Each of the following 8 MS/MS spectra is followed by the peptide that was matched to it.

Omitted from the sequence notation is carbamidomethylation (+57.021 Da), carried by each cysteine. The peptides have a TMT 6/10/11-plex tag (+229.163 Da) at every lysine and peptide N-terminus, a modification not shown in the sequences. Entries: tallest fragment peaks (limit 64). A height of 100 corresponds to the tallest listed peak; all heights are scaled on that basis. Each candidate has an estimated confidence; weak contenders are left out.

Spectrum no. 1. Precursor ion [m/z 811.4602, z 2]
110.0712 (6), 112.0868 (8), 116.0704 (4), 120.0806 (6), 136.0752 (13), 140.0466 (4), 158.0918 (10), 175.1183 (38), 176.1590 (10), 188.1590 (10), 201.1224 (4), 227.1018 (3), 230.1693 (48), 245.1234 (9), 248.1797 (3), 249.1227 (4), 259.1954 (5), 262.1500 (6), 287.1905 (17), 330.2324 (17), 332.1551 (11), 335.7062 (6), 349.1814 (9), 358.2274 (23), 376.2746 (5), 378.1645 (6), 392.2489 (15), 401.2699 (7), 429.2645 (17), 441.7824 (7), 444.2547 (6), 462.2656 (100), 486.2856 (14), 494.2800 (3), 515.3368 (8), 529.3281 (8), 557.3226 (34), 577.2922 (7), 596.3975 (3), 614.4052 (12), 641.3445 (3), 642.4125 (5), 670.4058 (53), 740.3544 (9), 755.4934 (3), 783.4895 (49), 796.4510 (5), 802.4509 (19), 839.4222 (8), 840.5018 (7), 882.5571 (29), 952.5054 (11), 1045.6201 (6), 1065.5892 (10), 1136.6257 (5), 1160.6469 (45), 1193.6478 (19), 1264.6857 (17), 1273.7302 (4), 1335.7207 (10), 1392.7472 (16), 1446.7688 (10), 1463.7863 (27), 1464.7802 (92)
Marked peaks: y1 at 175.1183, y2 at 262.1500, y3 at 349.1814, y4 at 462.2656, y5 at 577.2922, y6 at 740.3544, y7 at 839.4222, y8 at 952.5054, y9 at 1065.5892, y10 at 1136.6257, y11 at 1193.6478, y12 at 1264.6857, y13 at 1335.7207, b1 at 287.1905, b2 at 358.2274, b3 at 429.2645, b4 at 486.2856, b5 at 557.3226, b6 at 670.4058, b7 at 783.4895, b8 at 882.5571, b9 at 1045.6201, b10 at 1160.6469, b11 at 1273.7302, y1-NH3 at 158.0918, y2-NH3 at 245.1234, y3-NH3 at 332.1551, y4-H2O at 444.2547, a1 at 259.1954, a2 at 330.2324, a3 at 401.2699, a5 at 529.3281, a6 at 642.4125, a7 at 755.4934, parent-H2O++ at 802.4509, int IS at 201.1224, int VYD at 378.1645, Imm-R-NH3 at 112.0868, Imm-Y at 136.0752, intact tag at 230.1693
Candidate peptides:
* GAAGALLVYDISSR, 99%

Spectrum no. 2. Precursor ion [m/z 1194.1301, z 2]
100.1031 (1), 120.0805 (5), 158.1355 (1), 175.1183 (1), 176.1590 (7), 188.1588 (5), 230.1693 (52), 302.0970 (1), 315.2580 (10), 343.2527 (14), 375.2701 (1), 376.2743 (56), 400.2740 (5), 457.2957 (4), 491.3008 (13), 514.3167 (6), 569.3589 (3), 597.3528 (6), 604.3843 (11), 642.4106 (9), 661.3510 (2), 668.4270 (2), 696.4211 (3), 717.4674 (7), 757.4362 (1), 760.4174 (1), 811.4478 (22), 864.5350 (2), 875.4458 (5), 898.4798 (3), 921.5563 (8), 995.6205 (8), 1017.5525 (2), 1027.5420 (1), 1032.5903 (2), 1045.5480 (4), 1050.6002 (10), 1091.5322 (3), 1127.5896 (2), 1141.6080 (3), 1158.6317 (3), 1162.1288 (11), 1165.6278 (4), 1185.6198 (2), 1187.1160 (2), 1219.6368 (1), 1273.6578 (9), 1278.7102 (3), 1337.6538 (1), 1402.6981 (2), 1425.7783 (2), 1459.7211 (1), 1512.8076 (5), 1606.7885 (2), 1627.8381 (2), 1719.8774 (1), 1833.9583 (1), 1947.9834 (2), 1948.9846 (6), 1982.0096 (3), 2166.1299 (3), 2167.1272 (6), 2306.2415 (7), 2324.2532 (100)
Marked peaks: y1 at 376.2743, y2 at 491.3008, y3 at 604.3843, y4 at 717.4674, y5 at 864.5350, y6 at 921.5563, y7 at 1050.6002, y8 at 1165.6278, y9 at 1278.7102, y10 at 1425.7783, y11 at 1512.8076, y12 at 1627.8381, b1 at 343.2527, b2 at 400.2740, b3 at 457.2957, b4 at 514.3167, b5 at 661.3510, b6 at 760.4174, b7 at 875.4458, b11 at 1337.6538, y7-H2O at 1032.5903, b5-CH4SO at 597.3528, b6-CH4SO at 696.4211, b7-CH4SO at 811.4478, b8-CH4SO at 898.4798, b9-CH4SO at 1045.5480, b9-H2O at 1091.5322, b10-CH4SO at 1158.6317, b11-CH4SO at 1273.6578, b12-CH4SO at 1402.6981, b13-CH4SO at 1459.7211, b14-CH4SO at 1606.7885, b15-CH4SO at 1719.8774, b17-CH4SO at 1947.9834, a1 at 315.2580, parent-CH4SO++ at 1162.1288, parent-NH3++ at 1185.6198, int DEG at 302.0970, Imm-F at 120.0805, intact tag at 230.1693
Candidate peptides:
* LGGGM[+15.9949]VDSFLDEGFLLDK, 99%

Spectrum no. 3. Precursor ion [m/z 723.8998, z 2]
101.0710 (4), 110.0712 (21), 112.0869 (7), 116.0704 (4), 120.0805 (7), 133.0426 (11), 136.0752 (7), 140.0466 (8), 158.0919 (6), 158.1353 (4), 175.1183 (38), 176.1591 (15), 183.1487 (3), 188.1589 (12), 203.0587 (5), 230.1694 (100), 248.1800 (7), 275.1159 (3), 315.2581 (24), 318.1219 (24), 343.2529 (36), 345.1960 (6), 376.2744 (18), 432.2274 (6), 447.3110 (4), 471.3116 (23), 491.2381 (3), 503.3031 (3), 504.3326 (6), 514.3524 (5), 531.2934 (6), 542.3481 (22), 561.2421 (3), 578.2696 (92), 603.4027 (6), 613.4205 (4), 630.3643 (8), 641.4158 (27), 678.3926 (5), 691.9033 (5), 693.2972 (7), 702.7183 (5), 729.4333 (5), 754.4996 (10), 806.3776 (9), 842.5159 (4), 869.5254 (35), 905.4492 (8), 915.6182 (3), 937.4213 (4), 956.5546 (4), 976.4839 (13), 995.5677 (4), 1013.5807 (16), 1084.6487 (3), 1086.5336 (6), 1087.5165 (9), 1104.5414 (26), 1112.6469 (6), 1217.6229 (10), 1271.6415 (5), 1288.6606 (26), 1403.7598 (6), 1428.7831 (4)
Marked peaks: y1 at 175.1183, y4 at 491.2381, y5 at 578.2696, y6 at 693.2972, y7 at 806.3776, y8 at 905.4492, y9 at 976.4839, y10 at 1104.5414, b1 at 343.2529, b2 at 471.3116, b3 at 542.3481, b4 at 641.4158, b5 at 754.4996, b6 at 869.5254, b7 at 956.5546, b8 at 1013.5807, b9 at 1112.6469, y1-NH3 at 158.0919, y2-NH3 at 318.1219, y5-NH3 at 561.2421, y10-H2O at 1086.5336, y10-NH3 at 1087.5165, b8-H2O at 995.5677, a1 at 315.2581, a3 at 514.3524, a4 at 613.4205, a9 at 1084.6487, Imm-Q at 101.0710, Imm-R-NH3 at 112.0869, Imm-C(cam) at 133.0426, intact tag at 230.1694
Candidate peptides:
* IQAVIDSGVCR, 99%

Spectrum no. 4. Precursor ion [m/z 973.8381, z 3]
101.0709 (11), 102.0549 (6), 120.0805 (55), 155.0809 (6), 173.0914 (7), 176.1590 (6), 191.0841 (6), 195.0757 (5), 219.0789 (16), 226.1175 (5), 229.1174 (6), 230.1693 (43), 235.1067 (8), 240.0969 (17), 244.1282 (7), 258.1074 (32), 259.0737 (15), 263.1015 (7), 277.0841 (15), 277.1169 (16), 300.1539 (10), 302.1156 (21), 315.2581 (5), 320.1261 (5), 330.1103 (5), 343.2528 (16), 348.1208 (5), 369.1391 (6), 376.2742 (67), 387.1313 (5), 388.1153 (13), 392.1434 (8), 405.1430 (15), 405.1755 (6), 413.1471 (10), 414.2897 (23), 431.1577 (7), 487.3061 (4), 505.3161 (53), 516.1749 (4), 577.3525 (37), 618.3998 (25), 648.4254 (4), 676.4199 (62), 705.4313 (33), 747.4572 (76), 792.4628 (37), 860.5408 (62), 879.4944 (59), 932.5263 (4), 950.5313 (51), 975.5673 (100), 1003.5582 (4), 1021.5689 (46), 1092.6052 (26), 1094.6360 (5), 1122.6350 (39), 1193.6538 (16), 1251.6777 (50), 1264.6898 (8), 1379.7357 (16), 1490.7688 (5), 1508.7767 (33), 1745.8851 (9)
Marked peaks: y1 at 376.2742, y2 at 505.3161, y3 at 618.3998, y4 at 705.4313, y5 at 792.4628, y6 at 879.4944, y7 at 950.5313, y8 at 1021.5689, y9 at 1092.6052, y10 at 1193.6538, y11 at 1264.6898, b1 at 343.2528, b2 at 414.2897, b3 at 577.3525, b4 at 676.4199, b5 at 747.4572, b6 at 860.5408, b7 at 975.5673, b8 at 1122.6350, b9 at 1251.6777, b10 at 1379.7357, b11 at 1508.7767, y2-H2O at 487.3061, y7-H2O at 932.5263, y8-H2O at 1003.5582, b11-H2O at 1490.7688, a1 at 315.2581, a4 at 648.4254, a8 at 1094.6360, int AT-H2O at 155.0809, int AT at 173.0914, int M[+15.9949]A-CO at 191.0841, int M[+15.9949]A at 219.0789, int ATA-H2O at 226.1175, int LD at 229.1174, int AY at 235.1067, int EQ-H2O at 240.0969, int ATA at 244.1282, int EQ at 258.1074, int EM[+15.9949]-H2O at 259.0737, int DF at 263.1015, int EM[+15.9949] at 277.0841, int FE at 277.1169, int ALD at 300.1539, int M[+15.9949]AT-H2O at 302.1156, int M[+15.9949]AT at 320.1261, int EM[+15.9949]A-H2O at 330.1103, int EM[+15.9949]A at 348.1208, int QEM[+15.9949]-H2O at 387.1313, int DFE at 392.1434, int QEM[+15.9949] at 405.1430, int FEQ at 405.1755, Imm-Q at 101.0709, Imm-E at 102.0549, Imm-F at 120.0805, intact tag at 230.1693
Candidate peptides:
* LAYVALDFEQEM[+15.9949]ATAAASSSLEK, 99%

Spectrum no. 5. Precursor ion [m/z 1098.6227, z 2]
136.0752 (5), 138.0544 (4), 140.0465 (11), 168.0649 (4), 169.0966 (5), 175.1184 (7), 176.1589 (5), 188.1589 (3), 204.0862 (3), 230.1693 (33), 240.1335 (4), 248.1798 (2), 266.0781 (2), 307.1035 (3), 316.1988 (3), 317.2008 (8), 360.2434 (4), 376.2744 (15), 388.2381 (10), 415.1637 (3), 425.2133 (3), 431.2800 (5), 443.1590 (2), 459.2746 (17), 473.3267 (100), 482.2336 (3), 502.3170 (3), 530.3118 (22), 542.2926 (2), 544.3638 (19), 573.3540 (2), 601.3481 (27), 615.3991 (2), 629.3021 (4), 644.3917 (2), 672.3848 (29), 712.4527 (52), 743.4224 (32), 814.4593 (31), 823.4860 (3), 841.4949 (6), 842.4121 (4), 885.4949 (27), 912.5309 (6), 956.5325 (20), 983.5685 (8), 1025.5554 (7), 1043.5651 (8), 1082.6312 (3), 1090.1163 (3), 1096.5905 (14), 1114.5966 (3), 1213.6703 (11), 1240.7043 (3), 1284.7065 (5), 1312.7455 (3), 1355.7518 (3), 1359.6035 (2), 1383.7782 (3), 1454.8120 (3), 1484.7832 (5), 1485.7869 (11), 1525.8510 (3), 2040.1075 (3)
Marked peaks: y1 at 376.2744, y2 at 473.3267, y3 at 544.3638, y4 at 615.3991, y5 at 712.4527, y6 at 841.4949, y7 at 912.5309, y8 at 983.5685, y9 at 1082.6312, y11 at 1240.7043, b1 at 317.2008, b2 at 388.2381, b3 at 459.2746, b4 at 530.3118, b5 at 601.3481, b6 at 672.3848, b7 at 743.4224, b8 at 814.4593, b9 at 885.4949, b10 at 956.5325, b11 at 1043.5651, b12 at 1114.5966, b13 at 1213.6703, b14 at 1284.7065, b15 at 1355.7518, b16 at 1484.7832, y6-H2O at 823.4860, b11-H2O at 1025.5554, b12-H2O at 1096.5905, a2 at 360.2434, a3 at 431.2800, a4 at 502.3170, a5 at 573.3540, a6 at 644.3917, int PA at 169.0966, int PAA at 240.1335, intact tag at 230.1693
Candidate peptides:
* SAAAAAAAAASAVAAEPAAPK, 99%

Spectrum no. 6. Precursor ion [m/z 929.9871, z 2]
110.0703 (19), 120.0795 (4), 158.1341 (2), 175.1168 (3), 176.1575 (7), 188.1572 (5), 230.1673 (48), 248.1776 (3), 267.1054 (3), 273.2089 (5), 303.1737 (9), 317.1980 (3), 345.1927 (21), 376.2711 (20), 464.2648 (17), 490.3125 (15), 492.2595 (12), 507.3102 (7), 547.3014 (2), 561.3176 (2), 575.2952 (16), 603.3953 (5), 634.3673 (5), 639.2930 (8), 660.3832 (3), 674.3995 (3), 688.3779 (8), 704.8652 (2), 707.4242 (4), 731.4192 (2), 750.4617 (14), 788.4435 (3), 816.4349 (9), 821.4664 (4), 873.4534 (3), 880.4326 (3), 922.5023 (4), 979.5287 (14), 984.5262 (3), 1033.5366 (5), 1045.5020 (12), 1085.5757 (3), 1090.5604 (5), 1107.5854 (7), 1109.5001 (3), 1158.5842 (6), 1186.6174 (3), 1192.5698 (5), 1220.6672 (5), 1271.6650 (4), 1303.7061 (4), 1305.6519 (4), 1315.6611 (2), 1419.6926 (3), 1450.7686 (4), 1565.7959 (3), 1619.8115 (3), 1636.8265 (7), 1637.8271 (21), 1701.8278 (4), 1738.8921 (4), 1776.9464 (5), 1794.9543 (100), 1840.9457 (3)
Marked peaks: y1 at 376.2711, y2 at 490.3125, y3 at 603.3953, y4 at 750.4617, y6 at 922.5023, y7 at 979.5287, y8 at 1107.5854, y9 at 1220.6672, b1 at 345.1927, b2 at 492.2595, b3 at 639.2930, b5 at 880.4326, b8 at 1109.5001, y8-NH3 at 1090.5604, y10-CH4SO at 1303.7061, y11-CH4SO at 1450.7686, b3-CH4SO at 575.2952, b4-CH4SO at 688.3779, b5-CH4SO at 816.4349, b6-CH4SO at 873.4534, b8-CH4SO at 1045.5020, b9-CH4SO at 1192.5698, b10-CH4SO at 1305.6519, b11-CH4SO at 1419.6926, a1 at 317.1980, a2 at 464.2648, Imm-F at 120.0795, intact tag at 230.1673
Candidate peptides:
* DFM[+15.9949]IQGGDFINK, 99%

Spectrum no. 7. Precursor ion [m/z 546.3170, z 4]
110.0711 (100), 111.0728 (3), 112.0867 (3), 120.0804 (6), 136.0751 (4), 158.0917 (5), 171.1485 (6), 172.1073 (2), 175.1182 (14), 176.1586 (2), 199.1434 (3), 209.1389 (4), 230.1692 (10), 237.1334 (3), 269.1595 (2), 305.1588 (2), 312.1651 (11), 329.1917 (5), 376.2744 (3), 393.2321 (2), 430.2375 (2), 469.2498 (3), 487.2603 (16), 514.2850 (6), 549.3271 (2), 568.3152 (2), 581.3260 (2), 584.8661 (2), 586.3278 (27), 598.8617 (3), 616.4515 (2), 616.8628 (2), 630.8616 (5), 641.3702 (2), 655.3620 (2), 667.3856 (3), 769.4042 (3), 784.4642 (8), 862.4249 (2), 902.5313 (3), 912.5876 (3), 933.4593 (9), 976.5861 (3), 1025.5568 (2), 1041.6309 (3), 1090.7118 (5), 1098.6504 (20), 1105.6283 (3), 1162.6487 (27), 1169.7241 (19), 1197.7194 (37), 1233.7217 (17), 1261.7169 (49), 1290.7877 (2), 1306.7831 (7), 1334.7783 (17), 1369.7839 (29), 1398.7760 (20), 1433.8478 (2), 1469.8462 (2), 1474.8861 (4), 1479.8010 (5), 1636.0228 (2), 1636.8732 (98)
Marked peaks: y1 at 175.1182, y3 at 329.1917, y4 at 430.2375, y5 at 487.2603, y6 at 586.3278, y8 at 784.4642, b4 at 976.5861, b5 at 1105.6283, b6 at 1162.6487, b7 at 1261.7169, b8 at 1398.7760, y1-NH3 at 158.0917, y3-NH3 at 312.1651, y5-H2O at 469.2498, y6-H2O at 568.3152, y7-H2O at 667.3856, b4-CH4SO at 912.5876, b5-CH4SO at 1041.6309, b6-CH4SO at 1098.6504, b7-CH4SO at 1197.7194, b8-CH4SO at 1334.7783, b9-CH4SO at 1433.8478, a7 at 1233.7217, int VV-CO at 171.1485, int VV at 199.1434, int VH-CO at 209.1389, int VH at 237.1334, Imm-H at 110.0711, Imm-R-NH3 at 112.0867, intact tag at 230.1692, Imm-H M+1 at 111.0728
Candidate peptides:
* M[+15.9949]KLEEGVHVVVGTPGR, 99%

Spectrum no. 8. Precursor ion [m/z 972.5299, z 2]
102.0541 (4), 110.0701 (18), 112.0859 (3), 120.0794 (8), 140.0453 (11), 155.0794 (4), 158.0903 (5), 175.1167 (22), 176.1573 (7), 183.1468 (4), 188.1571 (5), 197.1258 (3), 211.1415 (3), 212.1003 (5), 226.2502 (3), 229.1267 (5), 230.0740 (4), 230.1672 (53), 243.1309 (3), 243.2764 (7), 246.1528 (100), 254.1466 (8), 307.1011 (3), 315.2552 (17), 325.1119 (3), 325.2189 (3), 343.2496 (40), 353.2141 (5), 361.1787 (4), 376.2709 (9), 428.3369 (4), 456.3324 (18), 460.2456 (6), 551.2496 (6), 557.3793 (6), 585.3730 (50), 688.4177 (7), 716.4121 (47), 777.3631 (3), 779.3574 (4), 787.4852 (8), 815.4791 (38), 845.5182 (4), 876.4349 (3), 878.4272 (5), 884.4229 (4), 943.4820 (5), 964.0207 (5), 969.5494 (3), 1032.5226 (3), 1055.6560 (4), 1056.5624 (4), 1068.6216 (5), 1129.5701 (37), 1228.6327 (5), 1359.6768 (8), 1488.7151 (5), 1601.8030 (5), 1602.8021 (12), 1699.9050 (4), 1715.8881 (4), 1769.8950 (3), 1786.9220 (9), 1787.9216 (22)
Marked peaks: y1 at 175.1167, y2 at 246.1528, y3 at 361.1787, y4 at 460.2456, y7 at 777.3631, y8 at 876.4349, y10 at 1032.5226, y11 at 1129.5701, y12 at 1228.6327, y13 at 1359.6768, y14 at 1488.7151, y15 at 1601.8030, b1 at 343.2496, b2 at 456.3324, b3 at 585.3730, b4 at 716.4121, b5 at 815.4791, b7 at 969.5494, b8 at 1068.6216, y1-NH3 at 158.0903, y2-NH3 at 229.1267, a1 at 315.2552, a2 at 428.3369, a3 at 557.3793, a4 at 688.4177, a5 at 787.4852, parent-NH3++ at 964.0207, int PG at 155.0794, int VP at 197.1258, int LE at 243.1309, int VPG at 254.1466, int VPGV at 353.2141, Imm-E at 102.0541, Imm-R-NH3 at 112.0859, intact tag at 230.1672
Candidate peptides:
* LLEMVPGVVSTEVDAR, 99%

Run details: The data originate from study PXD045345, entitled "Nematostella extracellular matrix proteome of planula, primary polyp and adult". Organism(s): Nematostella vectensis. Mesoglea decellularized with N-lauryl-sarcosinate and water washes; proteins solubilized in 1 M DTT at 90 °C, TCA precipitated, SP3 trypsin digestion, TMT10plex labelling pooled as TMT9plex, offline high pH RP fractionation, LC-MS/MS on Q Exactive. The proteins had been digested by trypsin. Instrument for these spectra: Q Exactive.